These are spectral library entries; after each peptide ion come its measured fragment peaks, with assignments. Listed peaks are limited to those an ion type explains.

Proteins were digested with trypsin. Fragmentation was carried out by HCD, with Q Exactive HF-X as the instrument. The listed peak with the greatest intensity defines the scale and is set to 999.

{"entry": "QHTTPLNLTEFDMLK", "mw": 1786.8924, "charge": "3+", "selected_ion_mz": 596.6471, "data": [[883.433, 999, "y7+"], [782.386, 724, "y6+"], [129.104, 530, "y1-H2O+"], [792.410, 528, "b7+"], [653.340, 505, "y5+"], [147.115, 456, "y1+"], [468.226, 386, "b4+"], [120.083, 365, "immonium F"], [678.367, 312, "b6+"], [110.073, 277, "immonium H"], [775.384, 276, "b7-NH3+"], [130.088, 273, "y1-NH3+"], [450.214, 251, "b4-H2O+"], [249.102, 240, "b2-NH3+"], [260.200, 239, "y2+"], [774.396, 226, "b7-H2O+"], [325.192, 225, "PLN internal"], [104.055, 224, "immonium M"], [391.245, 224, "y3+"], [451.199, 215, "b4-NH3+"], [506.271, 210, "y4+"], [1110.570, 207, "y9+"], [215.142, 193, "LT internal"], [266.128, 183, "b2+"], [996.522, 177, "y8+"], [101.072, 171, "a1+"], [764.372, 157, "y6-H2O+"], [231.099, 140, "TE internal"], [660.358, 134, "b6-H2O+"], [197.131, 131, "LT-H2O internal"], [493.202, 124, "TEFD internal"]]}
Match confidence: confident, 99%

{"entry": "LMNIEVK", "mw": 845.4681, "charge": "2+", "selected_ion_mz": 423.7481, "data": [[217.140, 999, "a2+"], [602.360, 957, "y5+"], [733.400, 658, "y6+"], [147.115, 610, "y1+"], [129.104, 447, "y1-H2O+"], [246.184, 335, "y2+"], [130.088, 264, "y1-NH3+"], [245.135, 176, "b2+"], [375.229, 172, "y3+"], [488.313, 142, "y4+"], [359.177, 117, "b3+"], [585.336, 112, "y5-NH3+"], [488.224, 96, "MNIE internal"], [104.054, 95, "immonium M"], [102.057, 86, "immonium E"], [456.253, 73, "NIEV internal"]]}
Match confidence: confident, 99%

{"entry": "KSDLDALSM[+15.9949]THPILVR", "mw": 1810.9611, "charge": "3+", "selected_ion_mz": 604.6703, "data": [[597.416, 999, "y5+"], [583.337, 407, "y10-NH3++"], [110.073, 401, "immonium H"], [175.122, 225, "y1+"], [598.995, 223, "precursor-NH3+++"], [842.452, 168, "y15++"], [598.665, 134, "precursor-H2O+++"], [684.877, 134, "y12++"], [734.481, 134, "y6+"], [627.368, 131, "y11++"], [535.301, 105, "y9++"], [810.452, 102, "y15-CH4SO++"], [1005.601, 100, "y9-CH4SO+"], [1069.607, 99, "y9+"], [798.930, 95, "y14++"], [835.532, 94, "y7+"], [104.055, 80, "immonium M"], [743.399, 78, "b7+"], [741.414, 78, "y13++"], [387.277, 76, "y3+"], [591.846, 76, "y10++"], [216.138, 75, "b2+"], [559.281, 72, "b5+"]]}
Match confidence: confident, 99%

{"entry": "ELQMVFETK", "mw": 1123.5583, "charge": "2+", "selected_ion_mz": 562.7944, "data": [[353.186, 999, "b3-H2O+"], [215.142, 978, "a2+"], [524.278, 855, "y4+"], [101.073, 746, "immonium Q"], [754.391, 693, "y6+"], [248.164, 574, "y2+"], [623.347, 573, "y5+"], [120.083, 432, "immonium F"], [882.448, 291, "y7+"], [865.421, 290, "y7-NH3+"], [225.127, 280, "b2-H2O+"], [432.724, 278, "y7-H2O++"], [129.104, 262, "y1-H2O+"], [102.057, 227, "a1+"], [377.207, 197, "y3+"], [147.115, 191, "y1+"], [243.136, 190, "b2+"], [359.198, 180, "y3-H2O+"], [312.181, 162, "y5++"], [242.153, 137, "LQ internal"], [484.229, 132, "b4-H2O+"], [277.123, 109, "FE internal"], [130.088, 102, "y1-NH3+"], [371.197, 86, "b3+"], [230.152, 78, "y2-H2O+"], [378.172, 75, "FET internal"]]}
Match confidence: confident, 99%

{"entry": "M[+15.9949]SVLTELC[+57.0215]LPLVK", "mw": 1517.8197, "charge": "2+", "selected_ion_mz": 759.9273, "data": [[334.147, 999, "b3+"], [235.078, 669, "b2+"], [1072.621, 603, "y9+"], [456.324, 584, "y4+"], [1185.706, 535, "y10+"], [971.572, 264, "y8+"], [842.531, 227, "y7+"], [316.136, 191, "b3-H2O+"], [729.444, 189, "y6+"], [147.115, 149, "y1+"], [207.083, 127, "a2+"], [306.152, 127, "a3+"], [1284.776, 107, "y11+"], [569.412, 100, "y5+"], [447.230, 90, "b4+"], [246.184, 87, "y2+"], [129.104, 80, "y1-H2O+"], [187.146, 74, "LT-CO internal"], [211.147, 73, "LP internal"], [270.151, 72, "b3-CH4SO+"], [530.272, 67, "b5-H2O+"], [217.066, 66, "b2-H2O+"], [130.089, 60, "y1-NH3+"], [310.218, 55, "PLV internal"], [419.239, 52, "a4+"], [215.143, 49, "LT internal"], [659.315, 47, "b6-H2O+"], [383.234, 43, "b4-CH4SO+"], [171.079, 42, "b2-CH4SO+"], [1167.687, 41, "y10-H2O+"], [183.152, 40, "LP-CO internal"], [1371.800, 37, "y12+"], [213.089, 36, "TE-H2O internal"], [231.101, 33, "TE internal"], [213.163, 33, "VL internal"], [548.282, 31, "b5+"]]}
Match confidence: confident, 99%